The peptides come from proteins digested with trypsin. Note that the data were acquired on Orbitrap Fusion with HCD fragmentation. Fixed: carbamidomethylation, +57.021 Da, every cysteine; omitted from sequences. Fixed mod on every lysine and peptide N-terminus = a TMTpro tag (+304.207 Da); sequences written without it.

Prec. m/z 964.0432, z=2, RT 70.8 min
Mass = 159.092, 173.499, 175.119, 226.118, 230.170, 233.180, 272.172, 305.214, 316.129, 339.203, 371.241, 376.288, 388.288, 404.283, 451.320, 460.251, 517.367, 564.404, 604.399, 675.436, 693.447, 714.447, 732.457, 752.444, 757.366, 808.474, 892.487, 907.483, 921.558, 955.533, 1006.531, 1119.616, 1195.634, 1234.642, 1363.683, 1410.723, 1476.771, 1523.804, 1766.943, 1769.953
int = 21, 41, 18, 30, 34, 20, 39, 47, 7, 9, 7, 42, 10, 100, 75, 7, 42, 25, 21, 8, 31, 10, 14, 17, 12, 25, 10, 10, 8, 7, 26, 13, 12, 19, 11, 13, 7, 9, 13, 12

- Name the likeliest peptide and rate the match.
    VLSQCNIDELK - firm

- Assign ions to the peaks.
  {"cleaved tag": 305.214, "a1": 376.288, "b1": 404.283, "y1": 451.320, "b2": 517.367, "y2": 564.404, "b3": 604.399, "y3-18": 675.436, "y3": 693.447, "b4-18": 714.447, "b4": 732.457, "y4": 808.474, "b5": 892.487, "y5": 921.558, "parent-17(2+)": 955.533, "b6": 1006.531, "b7": 1119.616, "y7": 1195.634, "b8": 1234.642, "b9": 1363.683, "y9": 1410.723, "b10": 1476.771, "y10": 1523.804}